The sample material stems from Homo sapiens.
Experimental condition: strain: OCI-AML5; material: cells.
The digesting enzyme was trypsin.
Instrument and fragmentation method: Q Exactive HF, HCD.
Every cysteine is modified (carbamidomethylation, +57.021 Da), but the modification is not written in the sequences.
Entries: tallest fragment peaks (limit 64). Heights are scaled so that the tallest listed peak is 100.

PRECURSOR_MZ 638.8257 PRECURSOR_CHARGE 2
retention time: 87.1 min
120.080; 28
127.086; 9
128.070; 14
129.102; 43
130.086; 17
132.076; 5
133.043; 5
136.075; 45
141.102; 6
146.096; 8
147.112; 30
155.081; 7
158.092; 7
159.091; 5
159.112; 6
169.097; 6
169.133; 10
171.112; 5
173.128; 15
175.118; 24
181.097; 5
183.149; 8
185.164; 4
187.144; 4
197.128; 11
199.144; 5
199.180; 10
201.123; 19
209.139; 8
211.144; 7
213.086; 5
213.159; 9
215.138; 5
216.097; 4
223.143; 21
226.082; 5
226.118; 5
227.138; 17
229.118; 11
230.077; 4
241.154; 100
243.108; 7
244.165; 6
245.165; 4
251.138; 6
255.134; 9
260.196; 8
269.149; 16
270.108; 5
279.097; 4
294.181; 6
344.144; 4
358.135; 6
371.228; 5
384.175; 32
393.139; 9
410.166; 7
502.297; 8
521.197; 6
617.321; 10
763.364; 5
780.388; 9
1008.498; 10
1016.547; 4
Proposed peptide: [Delta:H(2)C(2)]-ELDLYDNQIK, probable, 85%
Explained intensity: 57% | Bonds covered: 7 of 9 | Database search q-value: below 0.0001 | Protein: Protein phosphatase 1 regulatory subunit 7 (PPP1R7, Q15435) | Species: Homo sapiens | Observed mass: 1275.637 Da
Fragment assignments: 147.11 (y1); 260.20 (y2); 502.30 (y4); 617.32 (y5); 780.39 (y6); 1008.50 (y8); 269.15 (b2); 384.18 (b3); 129.10 (y1-H2O); 130.09 (y1-NH3); 371.23 (y3-NH3); 763.36 (y6-NH3); 251.14 (b2-H2O); 128.07 (a1); 241.15 (a2); 201.12 (internal LD-CO); 229.12 (internal LD); 230.08 (internal DN); 243.11 (internal NQ); 279.10 (internal YD); 358.14 (internal DNQ); 393.14 (internal YDN); 521.20 (internal YDNQ); 136.08 (imm Y)